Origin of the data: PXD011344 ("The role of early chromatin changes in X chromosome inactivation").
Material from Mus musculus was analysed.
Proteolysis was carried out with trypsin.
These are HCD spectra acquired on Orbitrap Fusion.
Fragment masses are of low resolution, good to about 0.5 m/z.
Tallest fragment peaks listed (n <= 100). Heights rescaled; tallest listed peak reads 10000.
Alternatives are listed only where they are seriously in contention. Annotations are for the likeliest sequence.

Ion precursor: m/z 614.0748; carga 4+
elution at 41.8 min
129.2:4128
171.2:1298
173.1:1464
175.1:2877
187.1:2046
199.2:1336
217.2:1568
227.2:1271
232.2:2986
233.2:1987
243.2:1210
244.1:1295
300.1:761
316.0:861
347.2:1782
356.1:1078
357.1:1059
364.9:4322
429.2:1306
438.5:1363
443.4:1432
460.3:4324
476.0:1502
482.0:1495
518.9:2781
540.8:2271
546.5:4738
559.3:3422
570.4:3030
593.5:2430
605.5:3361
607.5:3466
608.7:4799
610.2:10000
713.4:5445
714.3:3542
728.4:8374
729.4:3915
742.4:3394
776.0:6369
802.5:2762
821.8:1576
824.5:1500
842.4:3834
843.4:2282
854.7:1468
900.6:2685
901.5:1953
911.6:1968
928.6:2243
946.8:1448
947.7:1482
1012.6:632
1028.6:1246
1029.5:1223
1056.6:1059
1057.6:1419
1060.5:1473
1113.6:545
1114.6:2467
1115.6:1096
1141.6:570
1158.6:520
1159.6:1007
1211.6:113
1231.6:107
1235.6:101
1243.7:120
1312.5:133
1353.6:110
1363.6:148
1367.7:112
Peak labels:
y1+ 175.1
y6++ 364.9
b11+++ 438.5
b12+++ 476.0
b13+++ 518.9
b16+++ 608.7
b12++ 713.4
y6+ 728.4
y6+ iso1 729.4
b15-H2O++ 854.7
y8+ 900.6
y8+ iso1 901.5
y9+ 1028.6
b9-H2O+ 1056.6
b9-NH3+ 1057.6
y10+ 1141.6
b10-NH3+ 1158.6
b11+ 1312.5
Likeliest peptide: KEVERFDVATHLQTAPELVDR
Assignment confidence: 0.98
Not ruled out: -
Modified residues: none
Elemental formula: C107H173N31O35
Theoretical neutral mass: 2452.2710 Da
Precursor error: -0.4 ppm